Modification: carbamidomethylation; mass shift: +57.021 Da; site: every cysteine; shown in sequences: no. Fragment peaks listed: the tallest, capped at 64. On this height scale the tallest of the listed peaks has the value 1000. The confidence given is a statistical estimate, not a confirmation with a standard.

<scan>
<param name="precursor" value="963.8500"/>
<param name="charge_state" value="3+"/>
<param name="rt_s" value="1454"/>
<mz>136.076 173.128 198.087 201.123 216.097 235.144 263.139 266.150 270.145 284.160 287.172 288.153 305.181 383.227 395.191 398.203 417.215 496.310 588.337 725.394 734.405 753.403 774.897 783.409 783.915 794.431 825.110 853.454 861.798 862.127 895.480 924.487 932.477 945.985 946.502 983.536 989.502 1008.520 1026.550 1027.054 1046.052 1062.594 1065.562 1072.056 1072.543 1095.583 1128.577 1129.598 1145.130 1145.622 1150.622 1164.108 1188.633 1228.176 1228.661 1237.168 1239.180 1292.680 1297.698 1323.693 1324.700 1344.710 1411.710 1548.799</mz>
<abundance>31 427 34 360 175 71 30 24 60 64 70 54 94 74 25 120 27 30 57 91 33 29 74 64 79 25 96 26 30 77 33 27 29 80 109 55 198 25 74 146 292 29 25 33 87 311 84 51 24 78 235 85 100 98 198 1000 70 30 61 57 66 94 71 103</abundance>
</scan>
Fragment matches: 173.13 -> a2 | 198.09 -> internal SQ-H2O | 201.12 -> b2 | 216.10 -> internal SQ | 266.15 -> internal PSV-H2O | 270.15 -> b3-H2O | 284.16 -> internal PSV | 288.15 -> b3 | 383.23 -> internal PSVV | 398.20 -> b4-H2O | 496.31 -> internal PSVVL | 588.34 -> y5 | 725.39 -> y6 | 774.90 -> y13^2+ | 853.45 -> y7 | 945.99 -> y17^2+ | 989.50 -> y18^2+ | 1046.05 -> y19^2+ | 1095.58 -> y20^2+ | 1145.13 -> y21^2+ | 1145.62 -> y21^2+ M+1 | 1150.62 -> y10 | 1188.63 -> y22^2+ | 1228.18 -> y23-H2O^2+ | 1228.66 -> y23-NH3^2+ | 1237.17 -> y23^2+ | 1292.68 -> y24-NH3^2+ | 1297.70 -> y11 | 1323.69 -> b14-NH3 | 1324.70 -> b14-NH3 M+1 | 1344.71 -> y25^2+ | 1411.71 -> y12 | 1548.80 -> y13
Candidate peptides:
  SLSQPSVVLSGTAIHNFPTVQHQELAK via the M+1 peak: probable, 90%
PTMs: none
Theoretical neutral mass: 2887.5192 Da
Bond coverage: 16 of 26
Source protein: Protein PRRC2C (PRRC2C, Q9Y520)
Position in protein: 2477-2503

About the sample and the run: The analysed material came from Homo sapiens. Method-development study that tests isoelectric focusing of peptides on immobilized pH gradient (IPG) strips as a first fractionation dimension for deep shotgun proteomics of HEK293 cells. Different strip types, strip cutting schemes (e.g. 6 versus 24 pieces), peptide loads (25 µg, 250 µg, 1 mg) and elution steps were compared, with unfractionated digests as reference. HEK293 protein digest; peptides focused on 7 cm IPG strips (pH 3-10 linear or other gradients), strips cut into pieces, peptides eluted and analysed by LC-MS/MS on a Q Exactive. Experimental condition: run type: fraction series; strain: HEK293; material: cells; fraction: 15. Precursor fragmentation: HCD.